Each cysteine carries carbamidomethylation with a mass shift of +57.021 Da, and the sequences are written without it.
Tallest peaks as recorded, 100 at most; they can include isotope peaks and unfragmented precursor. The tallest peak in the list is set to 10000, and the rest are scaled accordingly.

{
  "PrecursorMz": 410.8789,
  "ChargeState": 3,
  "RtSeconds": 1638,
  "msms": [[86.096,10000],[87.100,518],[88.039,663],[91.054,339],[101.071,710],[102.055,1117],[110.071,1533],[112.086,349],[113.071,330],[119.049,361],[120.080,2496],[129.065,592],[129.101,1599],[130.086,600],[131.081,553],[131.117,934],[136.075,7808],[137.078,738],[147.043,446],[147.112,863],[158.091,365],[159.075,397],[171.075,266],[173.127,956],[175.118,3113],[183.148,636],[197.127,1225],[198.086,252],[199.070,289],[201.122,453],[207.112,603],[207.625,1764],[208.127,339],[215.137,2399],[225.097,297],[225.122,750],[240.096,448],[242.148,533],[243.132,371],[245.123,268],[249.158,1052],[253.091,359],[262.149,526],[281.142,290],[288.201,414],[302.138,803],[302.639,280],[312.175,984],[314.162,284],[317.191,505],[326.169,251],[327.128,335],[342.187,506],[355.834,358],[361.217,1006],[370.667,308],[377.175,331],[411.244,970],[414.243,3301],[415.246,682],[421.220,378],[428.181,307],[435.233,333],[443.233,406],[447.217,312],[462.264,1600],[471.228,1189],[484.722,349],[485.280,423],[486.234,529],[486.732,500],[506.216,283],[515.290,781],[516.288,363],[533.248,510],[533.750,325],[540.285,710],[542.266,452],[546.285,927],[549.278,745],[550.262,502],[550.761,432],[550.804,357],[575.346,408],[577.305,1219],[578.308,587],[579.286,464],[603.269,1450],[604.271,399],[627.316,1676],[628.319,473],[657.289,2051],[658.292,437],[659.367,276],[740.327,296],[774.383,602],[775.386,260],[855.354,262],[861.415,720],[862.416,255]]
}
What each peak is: 175.118 y(1) | 312.175 y(2) | 540.285 y(4) | 627.316 y(5) | 314.162 y(5)++ | 774.383 y(6) | 861.415 y(7) | 242.148 b(2) | 158.091 y(1)-NH3 | 486.234 y(8)-H2O++ | 550.262 y(9)-H2O++ | 225.122 b(2)-NH3 | 86.096 Imm-L/I | 101.071 Imm-Q | 102.055 Imm-E | 110.071 Imm-H | 112.086 Imm-R-NH3 | 120.080 Imm-F | 87.100 Imm-L/I M+1 | 486.732 y(8)-H2O++ M+1 | 550.761 y(9)-H2O++ M+1 | 628.319 y(5) M+1 | 775.386 y(6) M+1 | 862.416 y(7) M+1
Peptide call: IQQSFSEVHR 0.99
PTMs: none; Elemental formula: C53H83N17O17; Monoisotopic mass: 1229.6153 Da; Error: -0.3 ppm; Share of listed intensity explained: 34%; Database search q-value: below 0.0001; Precursor neutral mass: 1229.615 Da; Order not fixed by the main ion series: I1-Q2, E7-V8
Apparently also in the isolation window: YPIDHPESDR, charge 3, m/z 410.19; its peaks: 377.175 y(3) | 506.216 y(4) | 603.269 y(5) | 740.327 y(6) | 855.354 y(7)

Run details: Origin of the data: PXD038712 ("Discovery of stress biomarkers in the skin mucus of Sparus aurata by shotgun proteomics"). The sample derives from Sparus aurata. The sample: material: skin mucus; treatment: repeated net-handling. Digestion was done with trypsin. Mass spectrometer: Q Exactive.